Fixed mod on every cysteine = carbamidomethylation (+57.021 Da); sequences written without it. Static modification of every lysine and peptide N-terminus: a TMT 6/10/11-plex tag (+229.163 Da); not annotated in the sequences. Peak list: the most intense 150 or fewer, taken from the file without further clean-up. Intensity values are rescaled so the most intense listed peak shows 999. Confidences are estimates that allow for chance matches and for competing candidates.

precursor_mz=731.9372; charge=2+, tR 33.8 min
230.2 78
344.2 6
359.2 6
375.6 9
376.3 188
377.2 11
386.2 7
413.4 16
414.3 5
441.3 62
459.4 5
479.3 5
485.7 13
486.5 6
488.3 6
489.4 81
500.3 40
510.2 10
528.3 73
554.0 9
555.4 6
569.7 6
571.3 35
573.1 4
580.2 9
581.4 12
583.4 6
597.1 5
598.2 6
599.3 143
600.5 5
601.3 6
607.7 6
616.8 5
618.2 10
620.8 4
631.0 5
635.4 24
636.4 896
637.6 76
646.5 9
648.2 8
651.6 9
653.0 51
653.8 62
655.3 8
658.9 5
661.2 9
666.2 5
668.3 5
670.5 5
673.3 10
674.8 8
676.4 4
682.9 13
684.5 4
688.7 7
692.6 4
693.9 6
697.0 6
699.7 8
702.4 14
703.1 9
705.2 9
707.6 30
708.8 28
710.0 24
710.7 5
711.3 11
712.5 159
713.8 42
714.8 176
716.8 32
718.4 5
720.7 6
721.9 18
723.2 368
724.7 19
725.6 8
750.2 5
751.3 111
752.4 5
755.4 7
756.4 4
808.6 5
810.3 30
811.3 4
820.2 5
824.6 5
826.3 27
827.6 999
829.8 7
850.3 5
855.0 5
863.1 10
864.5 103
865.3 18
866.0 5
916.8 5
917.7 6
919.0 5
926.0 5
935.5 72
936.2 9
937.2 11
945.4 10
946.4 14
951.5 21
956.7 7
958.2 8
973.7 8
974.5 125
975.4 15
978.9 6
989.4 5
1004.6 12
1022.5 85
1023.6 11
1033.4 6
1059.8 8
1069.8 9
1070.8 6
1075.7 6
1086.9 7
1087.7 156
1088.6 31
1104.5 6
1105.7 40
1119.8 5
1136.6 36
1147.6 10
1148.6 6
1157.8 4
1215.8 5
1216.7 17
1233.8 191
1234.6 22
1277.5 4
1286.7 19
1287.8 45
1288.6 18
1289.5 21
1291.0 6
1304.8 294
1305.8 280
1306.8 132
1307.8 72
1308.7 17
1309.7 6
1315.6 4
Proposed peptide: PNSALDFLK [firm]
Elemental formula: C62[13C]8H113N13[15N]2O18; Theoretical neutral mass: 1461.8597 Da; Precursor error: +0.1 ppm; Matched intensity: 60%; From protein: c-Myc-binding protein (MYCBP, Q99417); Position in protein: 41-49
What each peak is: b6 = 827.6; y3 = 636.4; parent-H2O^2 = 723.2; y1 = 376.3; b5 = 712.5; b8 = 1087.7; b4 = 599.3; b7 = 974.5; y4 = 751.3; y5 = 864.5; y7 = 1022.5; y2 = 489.4; b3 = 528.3; y6 = 935.5; b2 = 441.3; a3 = 500.3; y8 = 1136.6; a4 = 571.3; b8+i = 1088.6; b6-NH3 = 810.3; y5+i = 865.3; b7+i = 975.4; y7+i = 1023.6; y1+i = 377.2; y4+i = 752.4; b4+i = 600.5; b6-NH3+i = 811.3

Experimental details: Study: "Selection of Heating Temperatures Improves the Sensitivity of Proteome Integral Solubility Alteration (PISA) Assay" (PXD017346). This sample is of Homo sapiens origin. Lysates reduced (TCEP), alkylated (iodoacetamide), SP3 on-bead Lys-C/trypsin digestion, TMT labelling, pooling, high-pH reversed-phase fractionation into 24 fractions; LC-MS/MS with FAIMS on Orbitrap Fusion. The sample: material: cell line lysate. Proteins were cut into peptides with trypsin. Peptides were fragmented with CID and the spectra were recorded on Orbitrap Fusion. Fragment masses are of low resolution, good to about 0.5 m/z.